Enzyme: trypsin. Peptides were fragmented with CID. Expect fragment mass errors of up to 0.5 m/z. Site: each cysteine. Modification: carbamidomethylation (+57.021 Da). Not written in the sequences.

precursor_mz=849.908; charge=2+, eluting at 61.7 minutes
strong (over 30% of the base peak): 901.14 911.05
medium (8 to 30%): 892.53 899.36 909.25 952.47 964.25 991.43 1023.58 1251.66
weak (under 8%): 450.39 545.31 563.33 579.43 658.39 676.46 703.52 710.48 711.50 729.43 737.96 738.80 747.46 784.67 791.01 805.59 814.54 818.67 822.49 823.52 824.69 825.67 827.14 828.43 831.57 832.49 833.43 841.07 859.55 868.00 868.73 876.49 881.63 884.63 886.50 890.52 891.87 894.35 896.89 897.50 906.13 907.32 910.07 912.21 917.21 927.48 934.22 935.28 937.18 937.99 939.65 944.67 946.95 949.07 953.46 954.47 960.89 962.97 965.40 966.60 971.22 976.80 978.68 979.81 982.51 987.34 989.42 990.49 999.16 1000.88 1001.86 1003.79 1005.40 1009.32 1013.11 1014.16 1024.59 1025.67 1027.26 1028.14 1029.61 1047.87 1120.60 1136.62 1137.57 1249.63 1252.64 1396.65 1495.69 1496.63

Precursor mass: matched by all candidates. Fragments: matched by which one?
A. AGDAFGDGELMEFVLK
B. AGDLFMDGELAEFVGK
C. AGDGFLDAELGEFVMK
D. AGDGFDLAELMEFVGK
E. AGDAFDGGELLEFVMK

It's D: AGDGFDLAELMEFVGK.

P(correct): 99%
Peak identities: 450.39: y4, 579.43: y5, 710.48: y6, 823.52: y7, 952.47: y8, 1023.58: y9, 1136.62: y10, 1251.66: y11, 676.46: b7, 747.46: b8, 989.42: b10, 1120.60: b11, 1495.69: b14, 658.39: b7-H2O, 729.43: b8-H2O, 841.07: precursor-H2O^2, 711.50: y6 isotope, 824.69: y7 isotope, 953.46: y8 isotope, 1024.59: y9 isotope, 1137.57: y10 isotope, 1252.64: y11 isotope, 1496.63: b14 isotope